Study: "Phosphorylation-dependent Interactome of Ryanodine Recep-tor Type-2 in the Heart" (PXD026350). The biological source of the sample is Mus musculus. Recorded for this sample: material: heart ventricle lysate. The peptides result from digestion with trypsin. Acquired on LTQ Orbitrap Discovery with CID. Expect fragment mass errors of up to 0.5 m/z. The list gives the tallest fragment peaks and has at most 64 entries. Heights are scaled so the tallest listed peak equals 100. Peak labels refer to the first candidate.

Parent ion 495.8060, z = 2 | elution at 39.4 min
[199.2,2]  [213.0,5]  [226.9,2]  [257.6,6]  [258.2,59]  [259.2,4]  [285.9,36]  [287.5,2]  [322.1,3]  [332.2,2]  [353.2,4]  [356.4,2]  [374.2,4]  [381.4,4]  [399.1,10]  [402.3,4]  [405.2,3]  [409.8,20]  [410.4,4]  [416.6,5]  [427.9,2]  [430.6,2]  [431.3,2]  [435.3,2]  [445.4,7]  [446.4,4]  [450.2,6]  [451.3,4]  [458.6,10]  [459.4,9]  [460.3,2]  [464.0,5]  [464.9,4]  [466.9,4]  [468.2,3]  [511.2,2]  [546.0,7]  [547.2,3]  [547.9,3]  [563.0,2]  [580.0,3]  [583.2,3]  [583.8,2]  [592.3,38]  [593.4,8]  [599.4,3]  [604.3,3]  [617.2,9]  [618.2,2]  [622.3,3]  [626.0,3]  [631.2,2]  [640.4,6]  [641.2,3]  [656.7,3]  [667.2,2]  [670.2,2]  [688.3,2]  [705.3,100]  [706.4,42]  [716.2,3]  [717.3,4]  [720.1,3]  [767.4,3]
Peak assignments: 374.2 y3 | 592.3 y5 | 705.3 y6 | 409.8 y7++ | 285.9 b2 | 399.1 b3 | 617.2 b5 | 258.2 a2 | 593.4 y5 iso1 | 618.2 b5 iso1 | 706.4 y6 iso1
Suggested sequence: [Carbamidomethyl]-DIIFAVKK, probability 0.80; else D[Carbamidomethyl]IIFAVKK, probability 0.10
The doubt is over which residue is modified.
Protein: Pyruvate dehydrogenase E1 component subunit beta, mitochondrial (Pdhb, Q9D051)
Residues: 348-355
Taxon: Mus musculus
Precursor neutral mass: 989.597 Da